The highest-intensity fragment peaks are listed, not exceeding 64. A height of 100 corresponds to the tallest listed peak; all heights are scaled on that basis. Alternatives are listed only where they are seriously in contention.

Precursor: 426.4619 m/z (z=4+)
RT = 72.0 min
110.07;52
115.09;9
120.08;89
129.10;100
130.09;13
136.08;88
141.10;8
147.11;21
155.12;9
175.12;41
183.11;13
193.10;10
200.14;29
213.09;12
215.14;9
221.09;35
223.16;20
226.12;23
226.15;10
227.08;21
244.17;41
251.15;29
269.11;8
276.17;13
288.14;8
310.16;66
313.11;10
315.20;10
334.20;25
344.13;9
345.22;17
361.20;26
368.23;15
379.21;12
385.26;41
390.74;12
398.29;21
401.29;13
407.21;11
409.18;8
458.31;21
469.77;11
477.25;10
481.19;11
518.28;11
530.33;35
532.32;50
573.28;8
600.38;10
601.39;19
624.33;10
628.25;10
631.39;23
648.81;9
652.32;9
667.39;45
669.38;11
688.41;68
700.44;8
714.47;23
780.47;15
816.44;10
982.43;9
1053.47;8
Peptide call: FKMPDMHFK[Biotin]APK
Estimated confidence: 75%
Close rivals: something else (25%)
Precursor neutral mass: 1701.818 Da
Interpreted peaks: 147.11 y_1 | 244.17 y_2 | 315.20 y_3 | 669.38 y_4 | 816.44 y_5 | 477.25 y_6++ | 648.81 y_9++ | 276.17 b_2 | 407.21 b_3 | 129.10 y_1-H2O | 130.09 y_1-NH3 | 226.15 y_2-H2O | 344.13 internal MPD | 481.19 internal PDMH | 573.28 internal FK[Biotin]A | 628.25 internal PDMHF | 982.43 internal PDMHFK[Biotin] | 110.07 imm(H) | 120.08 imm(F)

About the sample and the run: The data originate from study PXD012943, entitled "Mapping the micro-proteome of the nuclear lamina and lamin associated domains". Derived from Mus musculus. Proteolysis was carried out with trypsin. Acquisition: HCD on LTQ Orbitrap.